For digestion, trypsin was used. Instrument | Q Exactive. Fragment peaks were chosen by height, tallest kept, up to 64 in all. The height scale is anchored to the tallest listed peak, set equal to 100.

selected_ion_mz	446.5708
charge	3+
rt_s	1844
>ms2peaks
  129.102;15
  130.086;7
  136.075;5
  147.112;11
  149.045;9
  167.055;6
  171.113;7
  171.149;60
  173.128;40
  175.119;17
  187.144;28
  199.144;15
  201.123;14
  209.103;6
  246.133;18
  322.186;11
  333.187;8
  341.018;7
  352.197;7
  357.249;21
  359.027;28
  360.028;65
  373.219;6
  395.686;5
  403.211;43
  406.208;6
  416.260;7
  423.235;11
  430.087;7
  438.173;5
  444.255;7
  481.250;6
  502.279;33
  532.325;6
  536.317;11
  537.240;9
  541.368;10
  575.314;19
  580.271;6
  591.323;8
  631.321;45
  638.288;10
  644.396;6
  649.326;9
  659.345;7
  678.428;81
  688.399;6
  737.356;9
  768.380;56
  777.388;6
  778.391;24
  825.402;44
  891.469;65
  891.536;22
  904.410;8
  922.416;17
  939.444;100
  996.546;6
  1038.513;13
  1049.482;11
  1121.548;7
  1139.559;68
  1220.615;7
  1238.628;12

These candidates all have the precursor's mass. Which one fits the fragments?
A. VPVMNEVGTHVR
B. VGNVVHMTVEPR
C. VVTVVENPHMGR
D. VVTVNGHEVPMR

Result: D, VVTVNGHEVPMR.

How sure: 99%
Peak annotations: {"939.444": "y8", "1139.559": "y10", "171.149": "a2", "768.380": "y6", "631.321": "y5", "825.402": "y7", "403.211": "y3", "173.128": "internal VT-CO", "502.279": "y4", "175.119": "y1", "922.416": "y8-NH3", "199.144": "b2", "201.123": "internal VT", "1038.513": "y9", "1238.628": "y11", "1220.615": "y11-H2O", "1121.548": "y10-H2O", "438.173": "internal NGHE"}